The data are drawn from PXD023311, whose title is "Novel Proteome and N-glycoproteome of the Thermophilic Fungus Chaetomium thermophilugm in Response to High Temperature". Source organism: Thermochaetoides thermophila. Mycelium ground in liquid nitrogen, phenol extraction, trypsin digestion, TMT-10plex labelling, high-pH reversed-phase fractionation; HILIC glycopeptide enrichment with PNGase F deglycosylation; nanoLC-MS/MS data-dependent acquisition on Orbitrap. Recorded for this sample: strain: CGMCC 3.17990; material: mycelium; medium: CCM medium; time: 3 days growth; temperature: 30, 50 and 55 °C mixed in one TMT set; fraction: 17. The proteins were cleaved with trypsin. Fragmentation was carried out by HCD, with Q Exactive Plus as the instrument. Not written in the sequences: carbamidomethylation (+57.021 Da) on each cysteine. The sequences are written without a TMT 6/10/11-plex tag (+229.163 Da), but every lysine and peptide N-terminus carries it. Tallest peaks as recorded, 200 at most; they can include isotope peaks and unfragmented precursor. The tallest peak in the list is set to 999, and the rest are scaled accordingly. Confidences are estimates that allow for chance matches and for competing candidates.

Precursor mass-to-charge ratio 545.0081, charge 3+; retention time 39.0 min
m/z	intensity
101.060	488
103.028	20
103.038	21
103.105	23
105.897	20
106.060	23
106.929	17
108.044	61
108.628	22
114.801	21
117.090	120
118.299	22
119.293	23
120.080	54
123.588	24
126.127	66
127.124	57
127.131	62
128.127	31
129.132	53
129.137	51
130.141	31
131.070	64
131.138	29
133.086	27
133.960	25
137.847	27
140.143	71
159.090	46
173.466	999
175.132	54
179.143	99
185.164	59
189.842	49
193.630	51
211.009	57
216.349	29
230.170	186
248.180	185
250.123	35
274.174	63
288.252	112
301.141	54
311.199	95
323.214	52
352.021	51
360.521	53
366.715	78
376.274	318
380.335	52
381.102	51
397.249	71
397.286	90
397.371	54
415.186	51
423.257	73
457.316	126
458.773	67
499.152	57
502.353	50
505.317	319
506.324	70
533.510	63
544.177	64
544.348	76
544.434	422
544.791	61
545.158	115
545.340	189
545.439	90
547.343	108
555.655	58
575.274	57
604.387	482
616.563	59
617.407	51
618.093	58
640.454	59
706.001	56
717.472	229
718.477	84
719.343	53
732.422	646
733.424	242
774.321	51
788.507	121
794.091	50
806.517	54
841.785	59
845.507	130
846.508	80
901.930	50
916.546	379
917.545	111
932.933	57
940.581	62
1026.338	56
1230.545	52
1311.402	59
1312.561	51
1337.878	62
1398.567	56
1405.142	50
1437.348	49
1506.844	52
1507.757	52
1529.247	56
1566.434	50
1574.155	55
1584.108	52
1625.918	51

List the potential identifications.
FVAGQLAIVEK - secure, 99%

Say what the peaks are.
120.080 imm F; 126.127 reporter; 127.124 reporter; 127.131 reporter; 128.127 reporter; 129.132 reporter; 129.137 reporter; 130.141 reporter; 131.138 reporter; 230.170 cleaved tag; 376.274 y(1); 505.317 y(2); 506.324 y(2) isotope; 547.343 b(3); 604.387 y(3); 717.472 y(4); 718.477 y(4) isotope; 732.422 b(5); 733.424 b(5) isotope; 788.507 y(5); 845.507 b(6); 846.508 b(6) isotope; 916.546 b(7); 917.545 b(7) isotope

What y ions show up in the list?
y1, y2, y3, y4 and y5.

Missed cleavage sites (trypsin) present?
None were missed.

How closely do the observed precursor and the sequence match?
The expected m/z is 545.0078, making the error +0.5 ppm.